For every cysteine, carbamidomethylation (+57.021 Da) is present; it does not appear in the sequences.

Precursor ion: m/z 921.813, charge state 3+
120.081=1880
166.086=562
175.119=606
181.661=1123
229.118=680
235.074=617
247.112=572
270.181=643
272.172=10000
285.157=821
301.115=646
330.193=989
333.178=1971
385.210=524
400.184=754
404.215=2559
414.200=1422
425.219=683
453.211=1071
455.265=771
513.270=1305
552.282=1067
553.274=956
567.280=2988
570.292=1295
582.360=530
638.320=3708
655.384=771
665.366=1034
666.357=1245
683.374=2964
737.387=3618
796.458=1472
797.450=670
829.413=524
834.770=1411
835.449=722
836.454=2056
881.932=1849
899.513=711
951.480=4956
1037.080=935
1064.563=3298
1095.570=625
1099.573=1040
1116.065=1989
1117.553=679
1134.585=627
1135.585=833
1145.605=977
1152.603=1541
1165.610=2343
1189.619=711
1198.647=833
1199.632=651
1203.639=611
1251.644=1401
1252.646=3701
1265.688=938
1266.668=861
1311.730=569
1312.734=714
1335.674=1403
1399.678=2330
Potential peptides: {"LDGQVGIIGNGAGLVM(ox)STLDVVAYAGEK": "99%"}
Molecular formula: C120H199N31O41S; Calculated monoisotopic mass: 2762.4160 Da; Cleavages seen: 20 of 27; From protein: Succinate--CoA ligase [ADP-forming] subunit beta (sucC, P9WGC5); Residues: 247-274; Taxon: Mycobacterium tuberculosis
Assignments: 229.12 -> b2 | 235.07 -> int M(ox)S | 247.11 -> int VM(ox) | 270.18 -> int VGI | 285.16 -> int GQV | 301.12 -> int DGQ | 333.18 -> y3 | 385.21 -> int DVVA | 400.18 -> int DGQV | 404.22 -> y4 | 414.20 -> b4 | 513.27 -> b5 | 552.28 -> b6-H2O | 567.28 -> y5 | 570.29 -> b6 | 638.32 -> y6 | 655.38 -> a7 | 665.37 -> b7-H2O | 683.37 -> b7 | 737.39 -> y7 | 796.46 -> b8 | 836.45 -> y8 | 951.48 -> y9 | 1064.56 -> y10 | 1095.57 -> b12 | 1134.59 -> b13-H2O | 1135.59 -> b13-NH3 | 1152.60 -> b13 | 1165.61 -> y11 | 1252.65 -> y12 | 1265.69 -> b14 | 1335.67 -> y13-CH4SO | 1399.68 -> y13

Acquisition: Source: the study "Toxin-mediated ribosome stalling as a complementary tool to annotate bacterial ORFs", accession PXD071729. The sample is from Mycobacterium tuberculosis H37Rv. Cleaved with trypsin. Spectrometer: Orbitrap Eclipse.